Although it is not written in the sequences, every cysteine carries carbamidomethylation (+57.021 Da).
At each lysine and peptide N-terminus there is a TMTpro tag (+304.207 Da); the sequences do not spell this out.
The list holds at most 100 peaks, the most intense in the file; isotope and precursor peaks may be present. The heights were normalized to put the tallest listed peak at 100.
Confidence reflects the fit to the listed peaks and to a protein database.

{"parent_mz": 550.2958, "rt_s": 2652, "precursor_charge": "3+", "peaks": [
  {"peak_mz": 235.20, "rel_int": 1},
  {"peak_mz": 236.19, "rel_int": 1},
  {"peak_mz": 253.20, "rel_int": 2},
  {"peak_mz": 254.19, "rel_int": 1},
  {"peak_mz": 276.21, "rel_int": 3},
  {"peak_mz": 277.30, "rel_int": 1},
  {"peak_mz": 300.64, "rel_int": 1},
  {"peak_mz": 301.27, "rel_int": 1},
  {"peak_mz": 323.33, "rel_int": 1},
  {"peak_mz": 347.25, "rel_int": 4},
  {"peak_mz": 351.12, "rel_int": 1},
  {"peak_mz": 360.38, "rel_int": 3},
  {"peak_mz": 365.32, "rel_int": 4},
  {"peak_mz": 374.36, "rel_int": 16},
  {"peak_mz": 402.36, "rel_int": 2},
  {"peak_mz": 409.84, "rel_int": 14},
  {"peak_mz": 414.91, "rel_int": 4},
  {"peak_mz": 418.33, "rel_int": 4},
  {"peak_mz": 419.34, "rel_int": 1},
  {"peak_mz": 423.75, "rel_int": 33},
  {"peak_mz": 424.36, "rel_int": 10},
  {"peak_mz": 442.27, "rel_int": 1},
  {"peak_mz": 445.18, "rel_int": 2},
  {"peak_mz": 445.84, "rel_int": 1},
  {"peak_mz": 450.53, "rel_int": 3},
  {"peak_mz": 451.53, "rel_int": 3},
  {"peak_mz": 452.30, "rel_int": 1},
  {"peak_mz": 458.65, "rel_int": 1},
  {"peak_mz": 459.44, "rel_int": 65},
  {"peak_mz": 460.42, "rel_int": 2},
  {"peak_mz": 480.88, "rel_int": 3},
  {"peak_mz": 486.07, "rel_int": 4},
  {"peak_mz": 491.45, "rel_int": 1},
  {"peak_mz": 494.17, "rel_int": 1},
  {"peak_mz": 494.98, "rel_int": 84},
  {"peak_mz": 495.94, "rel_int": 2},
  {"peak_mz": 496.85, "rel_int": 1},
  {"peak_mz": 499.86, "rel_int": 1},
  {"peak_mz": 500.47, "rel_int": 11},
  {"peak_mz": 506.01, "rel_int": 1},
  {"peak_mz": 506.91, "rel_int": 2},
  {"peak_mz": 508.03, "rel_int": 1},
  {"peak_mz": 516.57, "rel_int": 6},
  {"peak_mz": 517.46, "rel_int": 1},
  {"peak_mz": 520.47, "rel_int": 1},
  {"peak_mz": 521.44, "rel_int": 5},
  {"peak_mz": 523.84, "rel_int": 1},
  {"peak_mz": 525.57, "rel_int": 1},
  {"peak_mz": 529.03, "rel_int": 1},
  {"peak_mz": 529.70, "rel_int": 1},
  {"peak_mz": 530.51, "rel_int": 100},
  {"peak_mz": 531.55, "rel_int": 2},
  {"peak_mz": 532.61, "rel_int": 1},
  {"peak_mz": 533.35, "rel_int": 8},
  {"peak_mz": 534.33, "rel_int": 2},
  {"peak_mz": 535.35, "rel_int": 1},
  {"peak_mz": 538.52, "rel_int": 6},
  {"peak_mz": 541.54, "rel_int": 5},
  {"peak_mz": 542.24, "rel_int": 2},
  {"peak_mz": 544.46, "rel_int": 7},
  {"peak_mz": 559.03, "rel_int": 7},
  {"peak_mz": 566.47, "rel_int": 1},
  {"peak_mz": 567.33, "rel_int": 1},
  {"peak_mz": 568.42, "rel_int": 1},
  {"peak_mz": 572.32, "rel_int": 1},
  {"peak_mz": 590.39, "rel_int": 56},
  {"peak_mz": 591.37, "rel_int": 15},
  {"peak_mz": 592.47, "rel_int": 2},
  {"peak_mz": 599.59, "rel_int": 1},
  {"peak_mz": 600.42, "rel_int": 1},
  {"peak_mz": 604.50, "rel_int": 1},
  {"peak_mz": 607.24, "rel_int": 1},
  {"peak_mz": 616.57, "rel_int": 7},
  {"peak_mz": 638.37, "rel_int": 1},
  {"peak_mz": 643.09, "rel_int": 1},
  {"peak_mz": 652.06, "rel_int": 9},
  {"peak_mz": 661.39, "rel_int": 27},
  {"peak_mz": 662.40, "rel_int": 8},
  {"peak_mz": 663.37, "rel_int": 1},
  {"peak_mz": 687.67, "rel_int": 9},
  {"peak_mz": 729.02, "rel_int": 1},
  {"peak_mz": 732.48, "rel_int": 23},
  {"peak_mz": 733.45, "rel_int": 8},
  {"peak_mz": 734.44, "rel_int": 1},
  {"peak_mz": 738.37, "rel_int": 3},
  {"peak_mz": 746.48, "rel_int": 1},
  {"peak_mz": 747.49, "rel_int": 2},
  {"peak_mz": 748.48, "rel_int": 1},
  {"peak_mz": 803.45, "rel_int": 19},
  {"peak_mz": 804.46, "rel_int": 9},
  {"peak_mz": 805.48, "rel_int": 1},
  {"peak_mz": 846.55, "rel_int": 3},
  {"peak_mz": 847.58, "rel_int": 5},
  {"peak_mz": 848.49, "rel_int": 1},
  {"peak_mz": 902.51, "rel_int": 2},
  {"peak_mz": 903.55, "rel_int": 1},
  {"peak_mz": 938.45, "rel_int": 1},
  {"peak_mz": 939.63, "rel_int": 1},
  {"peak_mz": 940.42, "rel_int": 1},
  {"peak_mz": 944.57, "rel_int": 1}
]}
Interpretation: HGTFVAAAGDAATR [almost certain]
Matched intensity: 77%
Bond coverage: 9 of 13
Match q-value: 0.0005
Taxon: Streptomyces venezuelae
Order not fixed by the main ion series: H1-F4, T13-R14
Assignments: b8^2+ at 530.51 | b7^2+ at 494.98 | b6^2+ at 459.44 | y6 at 590.39 | b5^2+ at 423.75 | y7 at 661.39 | y8 at 732.48 | y9 at 803.45 | b4^2+ at 374.36 | y6 13C at 591.37 | b12^2+ at 687.67 | y9 13C at 804.46 | b11^2+ at 652.06 | y7 13C at 662.40 | y5 at 533.35 | y8 13C at 733.45 | b9^2+ at 559.03 | b10^2+ at 616.57 | y3 at 347.25 | y4 at 418.33 | b5 at 846.55 | y2 at 276.21 | b4 at 747.49 | y9^2+ at 402.36 | y10 at 902.51 | y5 13C at 534.33 | y10 13C at 903.55 | y4 13C at 419.34 | b4 13C at 748.48

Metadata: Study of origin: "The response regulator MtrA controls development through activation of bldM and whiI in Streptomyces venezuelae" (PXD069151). Source organism: Streptomyces venezuelae. Sample details: strain: NRRL B-65442; material: mycelium from agar colonies; time: 5 days; mixed channels: wild type and mtrA deletion, each on MYM agar and R2YE agar; genome: NZ_CP018074.1. Cleavage enzyme: trypsin. Acquisition details: instrument Orbitrap Eclipse, fragmentation CID. Low-resolution MS/MS; allow 0.5 m/z on fragment masses.